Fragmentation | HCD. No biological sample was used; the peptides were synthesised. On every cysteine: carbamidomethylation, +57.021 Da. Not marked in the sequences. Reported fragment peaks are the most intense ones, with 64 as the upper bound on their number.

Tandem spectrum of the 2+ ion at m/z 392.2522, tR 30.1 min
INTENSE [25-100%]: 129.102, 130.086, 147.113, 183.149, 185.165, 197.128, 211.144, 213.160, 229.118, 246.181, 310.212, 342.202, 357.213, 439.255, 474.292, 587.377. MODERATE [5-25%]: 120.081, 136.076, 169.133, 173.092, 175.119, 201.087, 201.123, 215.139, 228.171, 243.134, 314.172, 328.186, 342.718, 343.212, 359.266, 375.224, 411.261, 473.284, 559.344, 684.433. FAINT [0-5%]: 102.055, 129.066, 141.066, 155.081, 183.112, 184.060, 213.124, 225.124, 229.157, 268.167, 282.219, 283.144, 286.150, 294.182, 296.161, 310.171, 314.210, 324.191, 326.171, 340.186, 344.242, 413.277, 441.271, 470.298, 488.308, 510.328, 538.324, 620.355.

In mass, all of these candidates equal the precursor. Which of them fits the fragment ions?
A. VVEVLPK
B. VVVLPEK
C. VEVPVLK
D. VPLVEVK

VPLVEVK, listed as D.

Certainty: very high
Annotation:
- 102.055: imm E
- 129.102: y1-H2O
- 130.086: y1-NH3
- 147.113: y1
- 169.133: a2
- 183.149: internal PL-CO
- 185.165: internal LV-CO
- 197.128: b2
- 201.123: internal VE-CO
- 211.144: internal PL
- 213.160: internal LV
- 228.171: y2-H2O
- 229.118: internal VE
- 229.157: y2-NH3
- 246.181: y2
- 282.219: a3
- 310.212: b3
- 324.191: internal LVE-H2O
- 328.186: internal VEV
- 342.202: internal LVE
- 342.718: y6²⁺
- 357.213: y3-H2O
- 375.224: y3
- 439.255: internal PLVE
- 441.271: internal LVEV
- 474.292: y4
- 510.328: a5
- 538.324: b5
- 587.377: y5
- 684.433: y6